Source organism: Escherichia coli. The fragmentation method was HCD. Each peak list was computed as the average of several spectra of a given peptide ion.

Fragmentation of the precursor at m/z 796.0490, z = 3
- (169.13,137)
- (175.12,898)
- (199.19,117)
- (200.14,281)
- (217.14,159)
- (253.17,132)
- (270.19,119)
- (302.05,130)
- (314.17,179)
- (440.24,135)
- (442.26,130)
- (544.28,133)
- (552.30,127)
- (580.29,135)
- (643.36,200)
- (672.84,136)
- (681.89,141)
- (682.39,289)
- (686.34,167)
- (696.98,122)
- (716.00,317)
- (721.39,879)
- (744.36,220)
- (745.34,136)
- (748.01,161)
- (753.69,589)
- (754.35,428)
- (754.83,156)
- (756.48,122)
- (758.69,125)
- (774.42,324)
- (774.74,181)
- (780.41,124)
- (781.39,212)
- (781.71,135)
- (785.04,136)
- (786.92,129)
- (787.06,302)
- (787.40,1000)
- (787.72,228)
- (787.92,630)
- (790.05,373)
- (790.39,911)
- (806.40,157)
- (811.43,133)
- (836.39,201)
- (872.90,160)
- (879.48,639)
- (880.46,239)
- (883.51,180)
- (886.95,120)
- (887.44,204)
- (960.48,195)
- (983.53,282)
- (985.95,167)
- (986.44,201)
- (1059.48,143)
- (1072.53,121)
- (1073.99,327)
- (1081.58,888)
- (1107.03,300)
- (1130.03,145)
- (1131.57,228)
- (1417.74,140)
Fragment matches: 175.12 (y(1)), 879.48 (y(7)), 440.24 (y(7)^2), 544.28 (y(9)^2), 886.95 (y(15)^2), 960.48 (y(16)^2), 686.34 (y(17)^3), 754.35 (b(13)^2), 314.17 (y(5)-H2O^2), 745.34 (b(13)-H2O^2), 790.05 (precursor-H2O^3), 790.39 (precursor-NH3^3), 887.44 (y(15)^2 iso1)
Plausible peptides:
1. EAEHFWQGKADHAPHVEIER: probable, 90%
Modifications: none